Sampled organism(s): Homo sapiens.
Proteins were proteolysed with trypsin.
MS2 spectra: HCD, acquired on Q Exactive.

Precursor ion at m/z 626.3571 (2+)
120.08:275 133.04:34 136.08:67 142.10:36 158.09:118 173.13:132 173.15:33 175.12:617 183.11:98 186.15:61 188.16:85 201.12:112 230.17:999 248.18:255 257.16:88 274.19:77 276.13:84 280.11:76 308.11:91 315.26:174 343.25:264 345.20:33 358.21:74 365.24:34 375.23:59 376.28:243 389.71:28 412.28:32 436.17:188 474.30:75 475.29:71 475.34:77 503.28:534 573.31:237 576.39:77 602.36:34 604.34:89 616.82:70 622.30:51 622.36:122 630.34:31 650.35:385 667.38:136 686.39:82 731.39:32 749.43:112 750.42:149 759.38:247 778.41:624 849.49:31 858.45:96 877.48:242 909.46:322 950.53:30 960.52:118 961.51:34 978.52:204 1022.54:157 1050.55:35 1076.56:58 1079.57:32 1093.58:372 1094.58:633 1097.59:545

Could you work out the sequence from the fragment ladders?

A neutral mass of 1250.700 Da follows from the precursor at m/z 626.3571 with charge 2+.

y series, read from the C-terminus, beginning at water plus a proton (19.018):
y1 175.12: +156.10 = R
y2 274.19: +99.07 = V
y3 375.23: +101.04 = T
y4 474.30: +99.07 = V
y5 602.36: +128.06 = Q
y6 749.43: +147.07 = F
y7 909.46: +160.03 = C(+57.02)
Remaining mass between the last y ion and MH+: 342.25 = L/I with the terminal +229.16

b series, read from the N-terminus, starting from a proton (1.007):
b1 343.25: +342.24 = L/I with the terminal +229.16
b2 503.28: +160.03 = C(+57.02)
b3 650.35: +147.07 = F
b4 778.41: +128.06 = Q
b5 877.48: +99.07 = V
b6 978.52: +101.04 = T
Last b -> MH+ - H2O (whole peptide): 255.18 = perhaps R + V (order unknown)

We match the spectrum to [TMT6plex]-LC[Carbamidomethyl]FQVTVR, calculated mass 1250.701 Da. The masses do not tell L from I, so that choice is not read from the ladders.

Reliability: 0.99
Annotation:
immonium F 120.08
immonium C(cam) 133.04
y1-NH3 158.09
int(VT-CO) 173.13
y1 175.12
int(VT-H2O) 183.11
int(VT) 201.12
cleaved tag 230.17
y2-NH3 257.16
y2 274.19
int(FQ) 276.13
int(C[Carbamidomethyl]F-CO) 280.11
int(C[Carbamidomethyl]F) 308.11
a1 315.26
b1 343.25
y3-NH3 358.21
y3 375.23
int(C[Carbamidomethyl]FQ) 436.17
y4 474.30
a2 475.29
b2 503.28
y5 602.36
a3 622.36
b3 650.35
y6 749.43
a4 750.42
b4 778.41
a5 849.49
b5 877.48
y7 909.46
a6 950.53
b6-H2O 960.52
b6-NH3 961.51
b6 978.52